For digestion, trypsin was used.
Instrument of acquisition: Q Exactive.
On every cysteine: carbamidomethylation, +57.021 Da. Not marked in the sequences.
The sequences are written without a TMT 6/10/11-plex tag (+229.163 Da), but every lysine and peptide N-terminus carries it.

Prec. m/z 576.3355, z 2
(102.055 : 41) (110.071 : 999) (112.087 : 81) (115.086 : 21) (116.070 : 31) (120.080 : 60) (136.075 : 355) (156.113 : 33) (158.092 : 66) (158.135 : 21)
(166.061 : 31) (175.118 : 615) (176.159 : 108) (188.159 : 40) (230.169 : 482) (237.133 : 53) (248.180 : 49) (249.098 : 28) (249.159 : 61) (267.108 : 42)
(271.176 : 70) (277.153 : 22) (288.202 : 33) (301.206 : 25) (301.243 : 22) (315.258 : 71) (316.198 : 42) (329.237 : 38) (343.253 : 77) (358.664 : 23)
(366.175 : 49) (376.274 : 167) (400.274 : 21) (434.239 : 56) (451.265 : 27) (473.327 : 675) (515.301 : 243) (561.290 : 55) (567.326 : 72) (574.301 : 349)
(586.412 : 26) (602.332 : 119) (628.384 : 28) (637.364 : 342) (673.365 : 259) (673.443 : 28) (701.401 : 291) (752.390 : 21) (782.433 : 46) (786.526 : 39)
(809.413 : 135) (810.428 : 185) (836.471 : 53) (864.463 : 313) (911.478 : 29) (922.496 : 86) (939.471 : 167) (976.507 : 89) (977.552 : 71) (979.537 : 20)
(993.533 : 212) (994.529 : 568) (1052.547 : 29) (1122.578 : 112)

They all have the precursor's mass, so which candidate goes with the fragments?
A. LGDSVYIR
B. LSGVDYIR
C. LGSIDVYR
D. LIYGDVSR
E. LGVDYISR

Choice A (LGDSVYIR). Tally of matched b and y ions: 13 for A, 8 for B, 6 for C, 4 for D and 6 for E.

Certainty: confident
Peak assignments:
- 175.118: y1
- 230.169: intact tag
- 136.075: Y immonium
- 637.364: y5
- 864.463: b6
- 701.401: b5
- 515.301: b3
- 809.413: y7
- 602.332: b4
- 112.087: R-NH3 immonium
- 343.253: b1
- 567.326: precursor-H2O++
- 977.552: b7
- 315.258: a1
- 271.176: y2-NH3
- 158.092: y1-NH3
- 434.239: y3-NH3
- 836.471: a6
- 288.202: y2
- 451.265: y3
- 400.274: b2
- 752.390: y6